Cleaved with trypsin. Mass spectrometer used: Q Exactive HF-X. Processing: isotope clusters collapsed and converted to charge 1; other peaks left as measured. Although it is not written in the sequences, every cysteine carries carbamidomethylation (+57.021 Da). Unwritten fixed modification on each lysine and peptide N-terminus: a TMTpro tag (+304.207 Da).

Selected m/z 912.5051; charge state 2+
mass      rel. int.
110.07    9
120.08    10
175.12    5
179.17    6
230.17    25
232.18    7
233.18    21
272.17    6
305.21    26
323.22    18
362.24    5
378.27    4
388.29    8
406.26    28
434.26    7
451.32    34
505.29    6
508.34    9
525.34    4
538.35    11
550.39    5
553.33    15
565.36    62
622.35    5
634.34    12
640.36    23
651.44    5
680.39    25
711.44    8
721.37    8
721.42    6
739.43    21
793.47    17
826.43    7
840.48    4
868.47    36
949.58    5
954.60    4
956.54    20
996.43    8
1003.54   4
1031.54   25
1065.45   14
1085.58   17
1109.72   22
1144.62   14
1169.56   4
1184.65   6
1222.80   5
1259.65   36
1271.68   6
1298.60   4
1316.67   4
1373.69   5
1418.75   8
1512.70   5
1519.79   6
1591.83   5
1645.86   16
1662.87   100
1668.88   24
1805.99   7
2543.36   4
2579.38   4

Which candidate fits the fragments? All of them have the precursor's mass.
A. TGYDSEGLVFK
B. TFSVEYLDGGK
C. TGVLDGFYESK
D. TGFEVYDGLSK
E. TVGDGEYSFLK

Candidate B.

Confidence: 99%
Labelled peaks: 120.08 [Imm-F], 305.21 [intact tag], 378.27 [a1], 406.26 [b1], 451.32 [y1], 508.34 [y2], 525.34 [a2], 553.33 [b2], 565.36 [y3], 622.35 [b3-H2O], 640.36 [b3], 680.39 [y4], 711.44 [a4], 721.42 [b4-H2O], 739.43 [b4], 793.47 [y5], 840.48 [a5], 868.47 [b5], 956.54 [y6], 1003.54 [a6], 1031.54 [b6], 1085.58 [y7], 1144.62 [b7], 1184.65 [y8], 1259.65 [b8], 1271.68 [y9], 1316.67 [b9], 1373.69 [b10], 1418.75 [y10]